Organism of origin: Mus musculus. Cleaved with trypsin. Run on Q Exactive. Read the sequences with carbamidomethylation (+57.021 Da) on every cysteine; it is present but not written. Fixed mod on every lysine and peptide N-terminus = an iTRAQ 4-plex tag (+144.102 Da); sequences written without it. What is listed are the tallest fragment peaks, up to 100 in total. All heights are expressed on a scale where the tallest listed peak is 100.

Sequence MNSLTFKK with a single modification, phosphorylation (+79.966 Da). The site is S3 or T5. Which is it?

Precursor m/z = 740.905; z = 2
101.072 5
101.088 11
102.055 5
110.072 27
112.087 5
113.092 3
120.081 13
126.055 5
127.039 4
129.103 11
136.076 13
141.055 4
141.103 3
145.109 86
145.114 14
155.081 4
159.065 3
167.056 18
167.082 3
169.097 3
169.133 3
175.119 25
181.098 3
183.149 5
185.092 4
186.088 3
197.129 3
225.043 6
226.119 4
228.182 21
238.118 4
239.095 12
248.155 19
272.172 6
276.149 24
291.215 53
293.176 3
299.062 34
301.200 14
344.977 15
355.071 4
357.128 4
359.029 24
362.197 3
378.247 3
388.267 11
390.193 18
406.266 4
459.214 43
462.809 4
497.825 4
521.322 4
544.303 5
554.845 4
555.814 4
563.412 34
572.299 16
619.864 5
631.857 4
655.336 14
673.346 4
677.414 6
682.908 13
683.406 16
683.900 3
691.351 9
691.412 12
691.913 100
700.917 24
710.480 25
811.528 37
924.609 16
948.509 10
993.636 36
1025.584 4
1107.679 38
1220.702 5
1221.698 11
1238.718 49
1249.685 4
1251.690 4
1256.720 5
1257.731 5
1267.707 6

Take y4 2+ at 406.266, y4 at 811.528 and y5 at 924.609: this evidence fits S3 and not T5. Site: S3. Peptide: MNS[+79.9663]LTFKK.

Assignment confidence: 0.99
Peak labels:
291.22 → y1
563.41 → y2
710.48 → y3
811.53 → y4
406.27 → y4 2+
924.61 → y5
462.81 → y5 2+
276.15 → b1
390.19 → b2
993.64 → y6-H3PO4
1107.68 → y7-H3PO4
459.21 → b3-H3PO4
572.30 → b4-H3PO4
673.35 → b5-H3PO4
248.16 → a1
362.20 → a2
691.91 → precursor-H3PO4 2+
521.32 → internal TFK
120.08 → immonium F
145.11 → tag ion